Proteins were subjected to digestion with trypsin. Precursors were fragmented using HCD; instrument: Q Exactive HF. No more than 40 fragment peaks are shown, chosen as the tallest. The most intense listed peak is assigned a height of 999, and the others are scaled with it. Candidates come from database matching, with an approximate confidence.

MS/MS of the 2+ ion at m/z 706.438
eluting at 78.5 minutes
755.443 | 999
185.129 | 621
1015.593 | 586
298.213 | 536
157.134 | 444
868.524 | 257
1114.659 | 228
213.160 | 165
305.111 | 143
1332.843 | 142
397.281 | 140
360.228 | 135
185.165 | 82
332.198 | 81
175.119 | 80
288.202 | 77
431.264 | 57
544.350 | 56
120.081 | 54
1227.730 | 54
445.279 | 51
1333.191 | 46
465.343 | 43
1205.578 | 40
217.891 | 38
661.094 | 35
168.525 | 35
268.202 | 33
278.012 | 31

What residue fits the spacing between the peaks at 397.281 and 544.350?
That is a gap of 147.069, so it matches phenylalanine (F) (residue mass 147.068).

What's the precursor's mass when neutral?
Applying (m/z − 1.00728) × 2 yields 1410.861 Da.

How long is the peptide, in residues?
The peptide has 13 residues.

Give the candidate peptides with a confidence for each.
1. AILVFLPGIAEIR	99%

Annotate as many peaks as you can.
* 120.08 = immonium F
* 157.13 = a2
* 175.12 = y1
* 185.13 = b2
* 185.17 = internal LV-CO
* 213.16 = internal LV
* 288.20 = y2
* 298.21 = b3
* 360.23 = internal LVF
* 397.28 = b4
* 544.35 = b5
* 755.44 = y7
* 868.52 = y8
* 1015.59 = y9
* 1114.66 = y10

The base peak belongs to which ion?
m/z 755.443: y7, the last 7 residues (PGIAEIR), charge 1+.

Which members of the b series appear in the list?
b2, b3, b4 and b5.